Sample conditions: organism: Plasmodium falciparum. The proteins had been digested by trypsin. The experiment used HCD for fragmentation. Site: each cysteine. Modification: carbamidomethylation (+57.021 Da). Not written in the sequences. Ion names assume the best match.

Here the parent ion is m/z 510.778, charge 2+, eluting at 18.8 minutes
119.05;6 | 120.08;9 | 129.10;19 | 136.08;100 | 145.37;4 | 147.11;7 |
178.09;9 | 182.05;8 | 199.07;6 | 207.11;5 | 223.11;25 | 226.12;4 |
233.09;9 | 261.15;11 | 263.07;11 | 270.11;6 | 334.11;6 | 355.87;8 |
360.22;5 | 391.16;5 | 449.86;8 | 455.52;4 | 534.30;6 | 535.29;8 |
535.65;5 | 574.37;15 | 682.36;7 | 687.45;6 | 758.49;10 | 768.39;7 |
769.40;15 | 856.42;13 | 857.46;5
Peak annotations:
129.10	y1-H2O
147.11	y1
199.07	b2-CH4SO
263.07	b2
270.11	b3-CH4SO
334.11	b3
574.37	y5
687.45	y6
758.49	y7
856.42	b8-H2O
Best hit: DM(ox)AISALRK [firm]
Intensity explained: 27% | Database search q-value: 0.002